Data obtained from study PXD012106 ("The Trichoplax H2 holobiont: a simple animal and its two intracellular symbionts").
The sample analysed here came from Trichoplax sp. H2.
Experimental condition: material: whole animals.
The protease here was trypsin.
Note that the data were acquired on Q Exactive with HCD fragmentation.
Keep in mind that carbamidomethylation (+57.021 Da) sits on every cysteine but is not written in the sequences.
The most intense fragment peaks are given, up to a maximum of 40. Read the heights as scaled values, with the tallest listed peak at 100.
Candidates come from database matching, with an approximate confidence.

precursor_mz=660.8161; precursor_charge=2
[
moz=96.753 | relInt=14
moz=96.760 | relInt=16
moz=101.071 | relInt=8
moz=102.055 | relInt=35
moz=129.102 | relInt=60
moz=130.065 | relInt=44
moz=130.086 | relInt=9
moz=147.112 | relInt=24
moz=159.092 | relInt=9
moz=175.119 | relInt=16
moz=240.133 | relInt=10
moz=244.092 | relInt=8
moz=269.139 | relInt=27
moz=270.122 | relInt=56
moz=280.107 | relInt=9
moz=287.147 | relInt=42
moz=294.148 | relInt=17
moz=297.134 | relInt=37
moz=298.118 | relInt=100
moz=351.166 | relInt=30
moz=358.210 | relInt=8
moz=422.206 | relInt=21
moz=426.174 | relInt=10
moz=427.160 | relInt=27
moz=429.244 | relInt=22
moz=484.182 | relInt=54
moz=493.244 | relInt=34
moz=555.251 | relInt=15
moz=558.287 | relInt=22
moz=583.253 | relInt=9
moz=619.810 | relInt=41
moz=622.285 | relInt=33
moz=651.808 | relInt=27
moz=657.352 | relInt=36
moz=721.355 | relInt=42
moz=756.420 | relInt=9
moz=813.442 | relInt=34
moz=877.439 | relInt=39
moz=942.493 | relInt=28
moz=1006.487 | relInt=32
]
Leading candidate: QWEGVVEAAGM(+15.99)K, probability 0.99
Mass error: -0.3 ppm
Backbone bonds with an ion: 9 of 11
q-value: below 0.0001
From protein: Expressed protein (TRIADDRAFT_63667, B3RPG0)
Location: 27-38
Neutral mass: 1319.618 Da
What each peak is: 147.112 = y1, 294.148 = y2, 351.166 = y3, 422.206 = y4, 493.244 = y5, 622.285 = y6, 721.355 = y7, 877.439 = y9, 1006.487 = y10, 129.102 = y1-H2O, 130.086 = y1-NH3, 358.210 = y4-CH4SO, 429.244 = y5-CH4SO, 558.287 = y6-CH4SO, 657.352 = y7-CH4SO, 756.420 = y8-CH4SO, 813.442 = y9-CH4SO, 942.493 = y10-CH4SO, 297.134 = b2-H2O, 298.118 = b2-NH3, 426.174 = b3-H2O, 427.160 = b3-NH3, 484.182 = b4-NH3, 583.253 = b5-NH3, 101.071 = a1, 287.147 = a2, 651.808 = p-H2O++, 102.055 = imm(E), 159.092 = imm(W)